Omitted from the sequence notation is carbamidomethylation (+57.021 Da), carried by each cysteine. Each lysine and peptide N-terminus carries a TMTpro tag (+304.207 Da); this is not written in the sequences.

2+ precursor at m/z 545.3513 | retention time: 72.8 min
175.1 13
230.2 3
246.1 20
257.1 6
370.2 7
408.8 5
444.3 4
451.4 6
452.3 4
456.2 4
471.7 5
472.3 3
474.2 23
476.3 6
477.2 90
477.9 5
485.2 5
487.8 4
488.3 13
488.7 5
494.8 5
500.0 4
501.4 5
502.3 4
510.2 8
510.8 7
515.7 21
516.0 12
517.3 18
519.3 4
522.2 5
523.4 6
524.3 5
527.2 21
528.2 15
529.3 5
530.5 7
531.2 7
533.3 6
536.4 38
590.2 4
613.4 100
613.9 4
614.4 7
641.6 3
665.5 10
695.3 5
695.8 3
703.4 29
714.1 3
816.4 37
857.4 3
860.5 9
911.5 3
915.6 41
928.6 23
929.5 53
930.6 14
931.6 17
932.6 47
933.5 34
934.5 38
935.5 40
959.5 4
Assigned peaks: 175.1: y1 +R | 613.4: y5 | 477.2: b2 +GD | 703.4: b4 +LL | 816.4: b5 +L | 915.6: b6 +V | 257.1: y2-NH3 | 370.2: y3-NH3 | 536.4: precursor-H2O++
First choice: GDLLLVR - highly likely
PTMs: only the fixed ones
Molecular formula: C43[13C]7H89N11[15N]2O13
Theoretical neutral mass: 1088.6878 Da
Mass error: +0.2 ppm
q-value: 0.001
Measured neutral mass: 1088.688 Da
Order taken from the database: G1-D2

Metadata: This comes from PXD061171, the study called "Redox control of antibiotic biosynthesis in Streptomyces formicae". Taxon: Streptomyces formicae. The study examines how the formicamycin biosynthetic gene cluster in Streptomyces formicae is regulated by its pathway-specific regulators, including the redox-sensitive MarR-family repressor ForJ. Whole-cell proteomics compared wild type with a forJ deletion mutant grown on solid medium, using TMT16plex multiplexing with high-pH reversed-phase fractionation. Sample details: material: whole-cell biomass; medium: SFM agar; time: 5 days growth. Cleavage enzyme: trypsin. Spectra were recorded on Orbitrap Eclipse using CID fragmentation. Fragment masses are of low resolution, good to about 0.5 m/z.